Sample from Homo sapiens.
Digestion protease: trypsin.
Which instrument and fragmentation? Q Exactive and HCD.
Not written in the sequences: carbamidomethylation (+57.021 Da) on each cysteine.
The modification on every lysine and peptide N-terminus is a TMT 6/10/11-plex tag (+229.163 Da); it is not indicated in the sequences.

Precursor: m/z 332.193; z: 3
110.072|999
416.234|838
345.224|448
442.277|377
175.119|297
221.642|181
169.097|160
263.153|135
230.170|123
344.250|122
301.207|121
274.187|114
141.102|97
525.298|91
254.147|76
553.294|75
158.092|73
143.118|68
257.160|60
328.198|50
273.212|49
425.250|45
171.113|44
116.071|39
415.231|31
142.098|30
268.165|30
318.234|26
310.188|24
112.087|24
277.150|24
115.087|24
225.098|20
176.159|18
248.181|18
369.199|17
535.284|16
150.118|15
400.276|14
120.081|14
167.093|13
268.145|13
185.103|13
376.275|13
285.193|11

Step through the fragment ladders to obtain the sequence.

Neutral precursor mass: 993.557 Da, from m/z 332.193 at charge 3+.

y-ion series, C-terminus onward, starting at 19.018 (water plus a proton):
y1 175.119: +156.101 = R
y2 274.187: +99.068 = V
y3 345.224: +71.037 = A
y4 442.277: +97.053 = P
How far from the last y ion to MH+? 552.29 = a gap that may be H + W, after taking off the terminal +229.16 (this step gives no order)

Stepping through the b ions from the N-terminus, beginning from a proton (1.007):
b1 301.207: +300.200 = A with the terminal +229.16
b2 416.234: +115.027 = D
b3 553.294: +137.060 = H

It matches ADHPAVR, which is 993.556 Da by calculation.

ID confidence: 99%
Identified fragments:
- H immonium, 110.07
- R-NH3 immonium, 112.09
- int(PA-CO), 141.10
- int(AV-CO), 143.12
- y1-NH3, 158.09
- int(PA), 169.10
- int(AV), 171.11
- y1, 175.12
- y4 2+, 221.64
- whole tag, 230.17
- y2-NH3, 257.16
- b3-H2O 2+, 268.15
- int(PAV), 268.17
- a1, 273.21
- y2, 274.19
- b3 2+, 277.15
- b1, 301.21
- y3-NH3, 328.20
- y3, 345.22
- b2, 416.23
- y4-NH3, 425.25
- y4, 442.28
- a3, 525.30
- b3-H2O, 535.28
- b3, 553.29